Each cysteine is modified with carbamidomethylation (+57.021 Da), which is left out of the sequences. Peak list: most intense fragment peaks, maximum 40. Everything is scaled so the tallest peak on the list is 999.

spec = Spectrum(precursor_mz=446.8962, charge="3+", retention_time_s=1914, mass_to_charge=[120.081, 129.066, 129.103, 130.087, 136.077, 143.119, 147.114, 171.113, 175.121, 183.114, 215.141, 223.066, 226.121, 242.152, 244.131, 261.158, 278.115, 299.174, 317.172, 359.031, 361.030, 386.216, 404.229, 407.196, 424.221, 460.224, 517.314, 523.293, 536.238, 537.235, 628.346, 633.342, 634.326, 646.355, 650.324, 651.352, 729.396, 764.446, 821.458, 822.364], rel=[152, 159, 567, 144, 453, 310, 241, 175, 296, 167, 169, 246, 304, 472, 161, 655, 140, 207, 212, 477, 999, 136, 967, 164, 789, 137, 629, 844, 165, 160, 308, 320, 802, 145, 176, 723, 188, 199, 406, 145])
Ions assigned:
120.081 → immonium F
175.121 → y1
226.121 → b2-H2O
244.131 → b2
386.216 → y4-H2O
404.229 → y4
460.224 → b4-H2O
517.314 → y5
628.346 → y6-H2O
646.355 → y6
822.364 → b7
Potential peptides:
1. KDFSQSQ(deam)LGTAR (confidence 70%)
2. KDFSQ(deam)SQLGTAR (confidence 20%)
The doubt is over which residue is modified.
Precursor neutral mass: 1337.667 Da

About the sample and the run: The proteins were cleaved with trypsin. Mass spectrometer: Orbitrap Fusion Lumos. Fragmentation method: HCD.